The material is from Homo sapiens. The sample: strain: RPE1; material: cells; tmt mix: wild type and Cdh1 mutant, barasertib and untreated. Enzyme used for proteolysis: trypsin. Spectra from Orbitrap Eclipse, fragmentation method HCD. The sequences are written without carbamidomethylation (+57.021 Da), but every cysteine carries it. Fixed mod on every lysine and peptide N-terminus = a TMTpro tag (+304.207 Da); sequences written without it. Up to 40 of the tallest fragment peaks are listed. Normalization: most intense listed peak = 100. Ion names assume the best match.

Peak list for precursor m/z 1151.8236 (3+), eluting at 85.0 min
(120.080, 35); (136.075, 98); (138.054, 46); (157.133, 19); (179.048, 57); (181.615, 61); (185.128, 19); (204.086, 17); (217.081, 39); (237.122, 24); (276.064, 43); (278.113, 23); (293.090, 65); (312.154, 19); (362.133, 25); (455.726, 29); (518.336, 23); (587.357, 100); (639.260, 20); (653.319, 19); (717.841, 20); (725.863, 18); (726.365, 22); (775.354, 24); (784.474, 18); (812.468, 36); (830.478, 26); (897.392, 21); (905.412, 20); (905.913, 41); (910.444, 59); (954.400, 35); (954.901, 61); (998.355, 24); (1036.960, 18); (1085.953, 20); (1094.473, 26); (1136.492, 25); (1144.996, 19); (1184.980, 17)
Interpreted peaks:
m/z 179.048: y1 +C
m/z 293.090: y2 +N
m/z 518.336: b2 +GR
m/z 910.444: b5 +S[+79.9663]PQ
m/z 455.726: b5(2+)
m/z 954.400: b14(2+)
m/z 276.064: y2-NH3
m/z 587.357: b3-H3PO4
m/z 812.468: b5-H3PO4
m/z 725.863: b11-H3PO4(2+)
m/z 905.412: b14-H3PO4(2+)
m/z 1184.980: b18-NH3(2+)
m/z 157.133: int(AI-CO)
m/z 185.128: int(AI)
m/z 217.081: int(DT)
m/z 278.113: int(YN)
m/z 639.260: int(PPAEED)
m/z 120.080: immonium F
m/z 136.075: immonium Y
m/z 726.365: b11-H3PO4(2+) isotope
m/z 905.913: b14-H3PO4(2+) isotope
m/z 954.901: b14(2+) isotope
Peptide candidates: {"GRS[+79.9663]PQPPAEEDEDDFDDTLVAIDTYNC": "90%"}
PTMs: phosphorylation on S3; Monoisotopic mass: 3452.4564 Da; Error: -2.1 ppm; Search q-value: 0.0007; From protein: Heterogeneous nuclear ribonucleoprotein U-like protein 1 (HNRNPUL1, Q9BUJ2); Residues: 192-218; Protein's organism: Homo sapiens; Measured neutral mass: 3452.449 Da; Specificity: one end was not made by the enzyme